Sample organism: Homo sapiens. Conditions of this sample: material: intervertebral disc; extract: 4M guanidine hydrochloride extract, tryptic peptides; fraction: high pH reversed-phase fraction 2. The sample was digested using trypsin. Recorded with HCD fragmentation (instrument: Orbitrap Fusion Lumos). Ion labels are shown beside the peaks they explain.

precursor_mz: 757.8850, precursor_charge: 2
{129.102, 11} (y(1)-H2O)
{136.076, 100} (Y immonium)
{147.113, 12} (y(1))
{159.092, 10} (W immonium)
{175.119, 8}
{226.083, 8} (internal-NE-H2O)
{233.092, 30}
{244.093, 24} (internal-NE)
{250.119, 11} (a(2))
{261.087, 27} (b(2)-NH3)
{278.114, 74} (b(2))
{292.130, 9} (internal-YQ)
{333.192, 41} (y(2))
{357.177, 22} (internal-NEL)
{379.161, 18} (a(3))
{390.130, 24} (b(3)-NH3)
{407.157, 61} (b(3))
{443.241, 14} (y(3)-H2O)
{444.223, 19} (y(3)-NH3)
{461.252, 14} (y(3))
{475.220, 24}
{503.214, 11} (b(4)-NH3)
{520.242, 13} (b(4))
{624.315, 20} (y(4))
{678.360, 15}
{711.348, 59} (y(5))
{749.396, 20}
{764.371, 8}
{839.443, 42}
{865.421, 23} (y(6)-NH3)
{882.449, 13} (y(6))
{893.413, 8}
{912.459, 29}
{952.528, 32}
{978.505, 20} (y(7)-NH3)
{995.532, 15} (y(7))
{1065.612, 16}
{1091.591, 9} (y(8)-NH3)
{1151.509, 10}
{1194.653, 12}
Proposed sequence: YNELLK(carb)SYQWK (very likely)
Modifications: carbamylation on K6; Theoretical neutral mass: 1513.7565 Da; Mass error: -0.7 ppm; Cleavages seen: 9 of 10; Source protein: Clusterin (CLU, P10909); Taxon: Homo sapiens; Precursor neutral mass: 1513.755 Da; Stretches of unproven order: Y1-N2